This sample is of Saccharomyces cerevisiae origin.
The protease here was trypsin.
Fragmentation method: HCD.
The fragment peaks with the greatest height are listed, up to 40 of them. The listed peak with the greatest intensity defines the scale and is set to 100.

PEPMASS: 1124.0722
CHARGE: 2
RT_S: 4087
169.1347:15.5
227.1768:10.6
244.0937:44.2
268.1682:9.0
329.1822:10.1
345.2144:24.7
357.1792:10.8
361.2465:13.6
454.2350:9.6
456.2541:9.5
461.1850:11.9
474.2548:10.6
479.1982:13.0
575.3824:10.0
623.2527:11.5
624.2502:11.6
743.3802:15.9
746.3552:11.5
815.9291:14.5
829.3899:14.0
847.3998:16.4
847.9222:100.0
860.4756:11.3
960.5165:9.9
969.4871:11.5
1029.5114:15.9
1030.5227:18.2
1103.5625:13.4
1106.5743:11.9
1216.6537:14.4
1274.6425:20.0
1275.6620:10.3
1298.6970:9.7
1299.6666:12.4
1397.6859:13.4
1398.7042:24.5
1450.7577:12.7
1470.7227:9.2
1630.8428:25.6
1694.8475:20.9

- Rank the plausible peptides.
  GDALPVPM(+15.99)SFLNETVSVEPTK
Reliability: near certain, 99%

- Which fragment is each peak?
  345.2144: y3
474.2548: y4
860.4756: y8
1103.5625: y10
1216.6537: y11
1450.7577: y13
1694.8475: y15
847.9222: y15(2+)
244.0937: b3
357.1792: b4
454.2350: b5
456.2541: y4-18
1630.8428: y15-64
815.9291: y15-64(2+)
1470.7227: b14-18
329.1822: a4
479.1982: PM(+15.99)SF internal

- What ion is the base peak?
  m/z 847.9222: y15(2+), the last 15 residues (PMSFLNETVSVEPTK), charge 2+.

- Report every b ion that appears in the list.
  b3, b4 and b5.